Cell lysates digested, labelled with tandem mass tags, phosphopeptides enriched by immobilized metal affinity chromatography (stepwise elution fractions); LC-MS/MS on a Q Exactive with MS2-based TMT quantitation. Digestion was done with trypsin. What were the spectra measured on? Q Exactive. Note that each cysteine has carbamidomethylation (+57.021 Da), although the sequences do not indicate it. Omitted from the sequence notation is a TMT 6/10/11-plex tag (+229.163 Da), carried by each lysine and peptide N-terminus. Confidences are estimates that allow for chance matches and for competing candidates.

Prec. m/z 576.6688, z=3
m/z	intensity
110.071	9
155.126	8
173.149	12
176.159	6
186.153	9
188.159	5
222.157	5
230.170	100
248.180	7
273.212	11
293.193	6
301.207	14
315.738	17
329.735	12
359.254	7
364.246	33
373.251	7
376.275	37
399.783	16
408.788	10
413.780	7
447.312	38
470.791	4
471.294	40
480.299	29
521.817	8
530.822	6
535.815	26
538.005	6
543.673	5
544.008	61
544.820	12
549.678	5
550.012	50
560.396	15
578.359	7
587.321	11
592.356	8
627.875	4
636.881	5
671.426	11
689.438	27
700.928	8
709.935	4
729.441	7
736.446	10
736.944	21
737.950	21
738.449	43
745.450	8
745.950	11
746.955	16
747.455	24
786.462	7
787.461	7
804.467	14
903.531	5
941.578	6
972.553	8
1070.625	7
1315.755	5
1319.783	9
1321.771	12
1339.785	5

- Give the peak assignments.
  230.170 = whole tag; 273.212 = a1; 301.207 = b1; 329.735 = b2^2; 364.246 = b3-H3PO4^2; 376.275 = y1; 413.780 = b4-H3PO4^2; 447.312 = y2; 471.294 = b5-H3PO4^2; 535.815 = b6-H3PO4^2; 544.008 = parent-H3PO4^3; 560.396 = y3; 592.356 = b7-H3PO4^2; 627.875 = b8-H3PO4^2; 671.426 = y4-H2O; 689.438 = y4; 804.467 = y5; 903.531 = y6; 941.578 = b5-H3PO4; 972.553 = y7-H3PO4; 1070.625 = b6-H3PO4

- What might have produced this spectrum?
  AKS[Phospho]VDEIAK - 99%

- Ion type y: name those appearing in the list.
  y1, y2, y3, y4, y5 and y6.

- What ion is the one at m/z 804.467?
  The ion at m/z 804.467 is y5, corresponding to the last 5 residues (DEIAK), charge 1+.

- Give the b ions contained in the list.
  b1 and b2.